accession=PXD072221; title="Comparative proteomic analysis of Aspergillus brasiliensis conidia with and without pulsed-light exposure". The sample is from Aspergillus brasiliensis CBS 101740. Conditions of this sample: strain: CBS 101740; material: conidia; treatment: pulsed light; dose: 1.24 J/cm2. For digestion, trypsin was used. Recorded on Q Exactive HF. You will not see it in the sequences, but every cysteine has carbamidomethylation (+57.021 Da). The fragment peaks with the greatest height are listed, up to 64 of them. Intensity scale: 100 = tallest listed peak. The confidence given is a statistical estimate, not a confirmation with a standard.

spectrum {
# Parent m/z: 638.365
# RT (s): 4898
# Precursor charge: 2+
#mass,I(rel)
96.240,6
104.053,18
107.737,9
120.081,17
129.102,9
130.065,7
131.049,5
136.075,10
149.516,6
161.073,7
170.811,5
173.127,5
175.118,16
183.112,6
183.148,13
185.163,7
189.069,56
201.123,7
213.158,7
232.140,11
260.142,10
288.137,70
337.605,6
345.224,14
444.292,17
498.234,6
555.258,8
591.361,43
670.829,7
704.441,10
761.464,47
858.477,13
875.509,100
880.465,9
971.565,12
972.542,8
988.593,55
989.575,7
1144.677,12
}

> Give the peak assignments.
175.118 -> y1 +R, 232.140 -> y2 +G, 345.224 -> y3 +L, 444.292 -> y4 +V, 591.361 -> y5 +F, 704.441 -> y6 +L, 761.464 -> y7 +G, 875.509 -> y8 +N, 988.593 -> y9 +L, 1144.677 -> y11 +GV, 189.069 -> b2 +MG, 288.137 -> b3 +V, 858.477 -> y8-NH3, 971.565 -> y9-NH3, 498.234 -> b5-NH3, 555.258 -> b6-NH3, 161.073 -> a2, 260.142 -> a3, 185.163 -> VL-CO internal, 213.158 -> VL internal, 104.053 -> immonium M, 120.081 -> immonium F

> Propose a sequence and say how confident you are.
MGVLNGLFVLGR 0.99

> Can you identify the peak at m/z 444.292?
The annotation at m/z 444.292 is y4, which stands for the last 4 residues (VLGR), charge 1+.

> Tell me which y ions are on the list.
y1, y2, y3, y4, y5, y6, y7, y8, y9 and y11.